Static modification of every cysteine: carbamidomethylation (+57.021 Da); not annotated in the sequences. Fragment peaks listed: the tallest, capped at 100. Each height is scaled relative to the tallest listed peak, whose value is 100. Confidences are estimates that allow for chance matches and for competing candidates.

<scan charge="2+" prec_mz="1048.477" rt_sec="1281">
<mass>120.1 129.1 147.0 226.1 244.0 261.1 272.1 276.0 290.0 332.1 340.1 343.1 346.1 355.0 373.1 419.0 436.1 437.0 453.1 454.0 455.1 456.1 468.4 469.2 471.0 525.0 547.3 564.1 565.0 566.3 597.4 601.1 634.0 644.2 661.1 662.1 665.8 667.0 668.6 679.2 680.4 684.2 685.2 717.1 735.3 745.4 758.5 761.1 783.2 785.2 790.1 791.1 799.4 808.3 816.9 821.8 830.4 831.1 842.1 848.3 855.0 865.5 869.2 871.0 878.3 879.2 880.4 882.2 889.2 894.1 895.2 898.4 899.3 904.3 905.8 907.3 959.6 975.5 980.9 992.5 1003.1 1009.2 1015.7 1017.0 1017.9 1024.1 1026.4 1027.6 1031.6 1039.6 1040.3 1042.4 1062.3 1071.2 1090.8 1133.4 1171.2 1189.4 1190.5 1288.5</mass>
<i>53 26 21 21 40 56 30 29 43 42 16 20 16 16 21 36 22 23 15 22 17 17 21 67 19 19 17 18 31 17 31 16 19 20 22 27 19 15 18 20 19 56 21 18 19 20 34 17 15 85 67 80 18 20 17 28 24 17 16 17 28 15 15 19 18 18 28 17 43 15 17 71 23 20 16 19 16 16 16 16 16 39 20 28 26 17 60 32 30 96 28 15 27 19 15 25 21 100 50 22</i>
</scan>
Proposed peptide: ECFQNEVYQLTSQHANK
Estimated probability: 0.99
Alternative assignments: none found
Chemical formula: C89H134N26O31S; Theoretical neutral mass: 2094.9429 Da; Intensity explained: 51%; Bond coverage: 14 of 16; Order taken from the database: E1-C2, S12-Q13
Explained peaks: immonium F (120.1) | y1 (147.0) | y2-NH3 (244.0) | y2 (261.1) | b2-H2O (272.1) | b2 (290.0) | y3 (332.1) | b3-H2O (419.0) | b3 (437.0) | y4 (469.2) | b4 (565.0) | b5-H2O (661.1) | b5-NH3 (662.1) | b5 (679.2) | y6 (684.2) | y6 iso1 (685.2) | y7 (785.2) | b6-H2O (790.1) | b6-NH3 (791.1) | b6 (808.3) | y14^2+ (830.4) | a7 (879.2) | y8-H2O (880.4) | b7-H2O (889.2) | y8 (898.4) | y8 iso1 (899.3) | b7 (907.3) | y9 (1026.4) | p-H2O^2+ (1039.6) | y10 (1189.4) | y10 iso1 (1190.5) | y11 (1288.5)

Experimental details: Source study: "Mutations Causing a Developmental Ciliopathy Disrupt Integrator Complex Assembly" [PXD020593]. The study covers Drosophila melanogaster and Homo sapiens. Sample details: strain: S2. The proteins were cleaved with trypsin. Instrument of acquisition: Orbitrap Fusion. Expect fragment mass errors of up to 0.5 m/z.